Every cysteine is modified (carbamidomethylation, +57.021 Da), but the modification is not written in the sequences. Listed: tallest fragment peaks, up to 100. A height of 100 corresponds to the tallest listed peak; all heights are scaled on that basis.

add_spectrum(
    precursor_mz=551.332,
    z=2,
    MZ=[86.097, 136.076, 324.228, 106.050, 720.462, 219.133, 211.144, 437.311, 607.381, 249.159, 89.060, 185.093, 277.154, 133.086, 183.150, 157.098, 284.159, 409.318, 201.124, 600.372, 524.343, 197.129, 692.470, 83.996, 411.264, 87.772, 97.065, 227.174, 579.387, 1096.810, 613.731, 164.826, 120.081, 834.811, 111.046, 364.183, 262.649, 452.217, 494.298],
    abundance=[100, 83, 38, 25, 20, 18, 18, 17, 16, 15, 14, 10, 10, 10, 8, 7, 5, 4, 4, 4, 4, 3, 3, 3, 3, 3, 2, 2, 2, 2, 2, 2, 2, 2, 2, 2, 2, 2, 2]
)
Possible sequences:
  SPVPLLIYLS: 0.99
Formula: C54H88N10O14
Calculated monoisotopic mass: 1100.6481 Da
Explained intensity: 87%
Bond coverage: 7 of 9
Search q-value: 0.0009
Measured neutral mass: 1100.649 Da
Peptide ends: one end was not made by the enzyme
Residues the ladder does not order: S1-P2, P4-L5
Interpreted peaks: imm(L/I) 86.10, imm(Y) 136.08, PLL internal 324.23, y1 106.05, b7 720.46, y2 219.13, PL internal 211.14, PLLI internal 437.31, b6 607.38, IY-CO internal 249.16, b2 185.09, IY internal 277.15, PL-CO internal 183.15, a2 157.10, b3 284.16, y2-H2O 201.12, PLLIY internal 600.37, PV internal 197.13, a7 692.47, LL internal 227.17, a6 579.39, y3-H2O 364.18, b5 494.30

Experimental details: Organism: Verticillium dahliae JR2. The protein sample was treated with trypsin for digestion. The experiment used Q Exactive HF as its mass spectrometer. These are deconvoluted peaks, so an ion of higher charge, the precursor included, can appear at its 1+ m/z.